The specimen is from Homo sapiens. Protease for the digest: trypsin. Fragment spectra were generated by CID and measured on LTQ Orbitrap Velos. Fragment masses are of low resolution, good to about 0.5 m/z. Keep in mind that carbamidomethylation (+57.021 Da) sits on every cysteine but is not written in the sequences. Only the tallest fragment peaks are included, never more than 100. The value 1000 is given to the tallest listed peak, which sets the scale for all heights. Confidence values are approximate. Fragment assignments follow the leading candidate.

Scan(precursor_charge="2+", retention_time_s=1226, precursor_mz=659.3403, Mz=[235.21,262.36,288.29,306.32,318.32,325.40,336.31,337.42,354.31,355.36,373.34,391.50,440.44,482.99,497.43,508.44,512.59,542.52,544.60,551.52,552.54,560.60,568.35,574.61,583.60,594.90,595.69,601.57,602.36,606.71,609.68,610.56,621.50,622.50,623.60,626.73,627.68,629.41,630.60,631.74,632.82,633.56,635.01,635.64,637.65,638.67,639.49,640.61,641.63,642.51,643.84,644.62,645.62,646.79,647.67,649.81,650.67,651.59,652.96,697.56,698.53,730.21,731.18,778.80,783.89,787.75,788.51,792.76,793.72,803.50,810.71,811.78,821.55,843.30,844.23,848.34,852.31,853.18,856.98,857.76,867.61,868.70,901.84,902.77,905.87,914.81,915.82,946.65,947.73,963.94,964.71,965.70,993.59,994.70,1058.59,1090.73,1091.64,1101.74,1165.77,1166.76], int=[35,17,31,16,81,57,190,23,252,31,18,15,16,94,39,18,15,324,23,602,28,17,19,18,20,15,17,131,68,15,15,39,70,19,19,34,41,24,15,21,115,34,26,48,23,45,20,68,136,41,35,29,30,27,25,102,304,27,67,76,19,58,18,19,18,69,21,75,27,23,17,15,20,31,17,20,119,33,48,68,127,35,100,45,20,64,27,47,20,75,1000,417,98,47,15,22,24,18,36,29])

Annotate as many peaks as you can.
325.40 (y3 +TAK(+6.02)), 440.44 (y4 +D), 497.43 (y5 +G), 610.56 (y6 +I), 697.56 (y7 +S), 867.61 (y9 +GL), 964.71 (y10 +P), 482.99 (y10^2+), 551.52 (y11^2+ +H), 354.31 (b3 +SEH), 621.50 (b6 +PGL), 993.59 (b10), 1165.77 (b12 +TA), 946.65 (y10-H2O), 542.52 (y11-H2O^2+), 336.31 (b3-H2O), 803.50 (b8-H2O), 650.67 (precursor-H2O^2+), 355.36 (b3 isotope), 622.50 (b6 isotope), 698.53 (y7 isotope), 868.70 (y9 isotope), 965.70 (y10 isotope), 994.70 (b10 isotope), 1166.76 (b12 isotope)

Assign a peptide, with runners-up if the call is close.
SEHPGLSIGDTAK(+6.02)
Estimated confidence: high
Other contenders: none found

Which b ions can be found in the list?
b3, b6, b10 and b12.